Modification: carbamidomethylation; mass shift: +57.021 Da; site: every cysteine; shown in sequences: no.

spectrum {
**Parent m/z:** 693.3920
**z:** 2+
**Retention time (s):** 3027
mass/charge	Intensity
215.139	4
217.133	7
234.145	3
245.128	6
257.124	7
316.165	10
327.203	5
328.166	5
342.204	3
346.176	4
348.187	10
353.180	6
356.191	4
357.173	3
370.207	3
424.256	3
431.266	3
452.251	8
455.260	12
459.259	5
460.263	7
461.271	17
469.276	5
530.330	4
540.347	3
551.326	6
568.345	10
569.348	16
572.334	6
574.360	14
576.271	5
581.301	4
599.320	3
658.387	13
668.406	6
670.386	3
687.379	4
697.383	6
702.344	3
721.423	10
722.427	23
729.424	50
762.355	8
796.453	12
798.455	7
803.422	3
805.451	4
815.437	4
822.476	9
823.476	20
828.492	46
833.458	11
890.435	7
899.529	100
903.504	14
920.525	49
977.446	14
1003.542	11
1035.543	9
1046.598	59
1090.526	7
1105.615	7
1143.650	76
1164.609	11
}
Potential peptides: {"LEPFAVAQEIIR": "very high"}
Mods: none
Chemical formula: C64H104N16O18
Precursor mass error: -1.4 ppm
Explained intensity: 47%
Protein match: 3-hydroxyacyl-CoA dehydrogenase (PPAR00522_LOCUS4198, A0A7S0UTE4)
Protein positions: 214-225
Order not fixed by the main ion series: L1-E2, E9-R12
Peak labels: 215.139 (a2), 217.133 (int PF-CO), 245.128 (int PF), 316.165 (int PFA), 370.207 (int AVAQ), 530.330 (y4), 572.334 (y10++), 658.387 (y5), 729.424 (y6), 828.492 (y7), 899.529 (y8), 1046.598 (y9), 1143.650 (y10)

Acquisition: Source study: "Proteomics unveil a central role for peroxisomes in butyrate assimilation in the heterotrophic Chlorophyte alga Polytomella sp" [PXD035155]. Origin (species): Polytomella sp. SAG 198.80. Sample conditions: strain: SAG 198.80; material: cells; medium: HBP medium with butyrate (1 gC/L); time: exponential growth phase. Protease for the digest: trypsin. Acquired on Q Exactive HF.